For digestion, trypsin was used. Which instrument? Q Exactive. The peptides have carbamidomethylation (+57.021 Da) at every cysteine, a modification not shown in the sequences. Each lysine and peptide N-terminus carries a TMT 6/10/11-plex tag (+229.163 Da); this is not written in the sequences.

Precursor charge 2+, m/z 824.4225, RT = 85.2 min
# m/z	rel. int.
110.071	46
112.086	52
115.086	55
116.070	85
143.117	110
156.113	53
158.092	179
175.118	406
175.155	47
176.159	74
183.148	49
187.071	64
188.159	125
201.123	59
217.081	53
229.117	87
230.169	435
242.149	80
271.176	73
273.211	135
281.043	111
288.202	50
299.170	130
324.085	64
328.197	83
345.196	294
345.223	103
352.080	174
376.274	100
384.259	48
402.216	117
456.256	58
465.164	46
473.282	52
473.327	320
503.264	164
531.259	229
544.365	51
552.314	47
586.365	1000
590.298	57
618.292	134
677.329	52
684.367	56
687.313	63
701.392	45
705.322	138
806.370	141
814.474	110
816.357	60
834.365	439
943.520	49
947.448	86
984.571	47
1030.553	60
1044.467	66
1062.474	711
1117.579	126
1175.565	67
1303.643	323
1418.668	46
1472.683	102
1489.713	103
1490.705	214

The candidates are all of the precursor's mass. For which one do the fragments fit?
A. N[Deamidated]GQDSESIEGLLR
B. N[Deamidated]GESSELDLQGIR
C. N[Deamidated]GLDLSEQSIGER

Answer B: N[Deamidated]GESSELDLQGIR.

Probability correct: 0.99
Marked peaks: 112.09 [R-NH3 immonium], 158.09 [y1-NH3], 175.12 [y1], 187.07 [int(GE)], 201.12 [int(LD-CO)], 217.08 [int(ES)], 229.12 [int(LD)], 230.17 [intact tag], 242.15 [int(LQ)], 271.18 [y2-NH3], 288.20 [y2], 299.17 [int(LQG)], 328.20 [y3-NH3], 345.20 [b1], 345.22 [y3], 402.22 [b2], 456.26 [y4-NH3], 473.28 [y4], 503.26 [a3], 531.26 [b3], 586.37 [y5], 590.30 [a4], 618.29 [b4], 677.33 [a5], 684.37 [y6-NH3], 687.31 [b5-H2O], 701.39 [y6], 705.32 [b5], 806.37 [a6], 814.47 [y7], 816.36 [b6-H2O], 834.37 [b6], 943.52 [y8], 947.45 [b7], 1030.55 [y9], 1044.47 [b8-H2O], 1062.47 [b8], 1117.58 [y10], 1175.57 [b9]